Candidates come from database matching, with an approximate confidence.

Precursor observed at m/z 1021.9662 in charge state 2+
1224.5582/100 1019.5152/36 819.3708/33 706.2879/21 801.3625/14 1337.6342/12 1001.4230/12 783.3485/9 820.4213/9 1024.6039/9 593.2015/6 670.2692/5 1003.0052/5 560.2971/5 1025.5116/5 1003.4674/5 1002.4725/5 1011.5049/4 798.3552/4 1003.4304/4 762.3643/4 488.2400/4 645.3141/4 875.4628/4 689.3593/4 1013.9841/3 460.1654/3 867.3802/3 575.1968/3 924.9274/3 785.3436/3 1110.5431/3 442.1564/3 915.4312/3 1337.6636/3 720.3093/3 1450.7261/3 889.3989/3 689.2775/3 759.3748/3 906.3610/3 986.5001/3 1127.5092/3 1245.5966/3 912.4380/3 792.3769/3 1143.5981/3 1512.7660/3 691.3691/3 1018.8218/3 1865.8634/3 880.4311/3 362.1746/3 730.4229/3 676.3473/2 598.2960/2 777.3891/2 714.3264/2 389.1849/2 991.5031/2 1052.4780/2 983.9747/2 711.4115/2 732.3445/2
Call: DSSSTDLLPSEISTDSSSSK
Confidence: very likely
PTMs: none; Calculated mass: 2041.9175 Da; Cleavages seen: 6 of 19; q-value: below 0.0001; Precursor neutral mass: 2041.918 Da
Ions assigned: 798.3552 -> y8, 1127.5092 -> y11, 1224.5582 -> y12, 1337.6342 -> y13, 1450.7261 -> y14, 593.2015 -> b6, 706.2879 -> b7, 819.3708 -> b8, 1003.4674 -> b10, 1245.5966 -> b12, 912.4380 -> y18-NH3 2+, 460.1654 -> b5-H2O, 575.1968 -> b6-H2O, 801.3625 -> b8-H2O

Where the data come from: Biological source: Arabidopsis thaliana. The sample: extract: IgG bead affinity purification, in-gel tryptic digest. The sample was digested using trypsin. Run on maXis.